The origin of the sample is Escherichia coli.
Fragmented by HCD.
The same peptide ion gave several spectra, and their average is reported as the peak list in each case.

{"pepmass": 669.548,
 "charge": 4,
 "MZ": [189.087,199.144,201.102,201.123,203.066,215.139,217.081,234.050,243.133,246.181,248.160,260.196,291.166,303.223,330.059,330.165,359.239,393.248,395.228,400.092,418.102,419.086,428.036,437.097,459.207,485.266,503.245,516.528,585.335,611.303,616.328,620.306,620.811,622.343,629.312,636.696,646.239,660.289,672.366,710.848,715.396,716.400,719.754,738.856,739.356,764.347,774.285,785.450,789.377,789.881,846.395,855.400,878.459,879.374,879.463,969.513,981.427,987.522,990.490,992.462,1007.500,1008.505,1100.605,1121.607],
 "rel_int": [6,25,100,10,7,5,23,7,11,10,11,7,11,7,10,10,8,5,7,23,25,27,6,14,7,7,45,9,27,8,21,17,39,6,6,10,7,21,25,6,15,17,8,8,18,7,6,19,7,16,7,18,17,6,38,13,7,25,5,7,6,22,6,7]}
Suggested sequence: SDEDHHHGD[Oxidation]FNMHLW[Oxidation]LSPEIAR 0.90
Modified residues: oxidation on D9 and oxidation on W15
Matched intensity: 15%
Cleavages seen: 8 of 21
Protein match: High-affinity zinc uptake system protein ZnuA (znuA, P39172)
Taxon: Escherichia coli
Residues the ladder does not order: S1-D2, E3-M12, P18-E19, I20-R22
Assignments: 203.07 [b2]; 359.24 [y3]; 585.34 [y5]; 672.37 [y6]; 719.75 [b12^2]; 785.45 [y7]; 969.51 [y8-H2O]; 987.52 [y8]; 1100.61 [y9]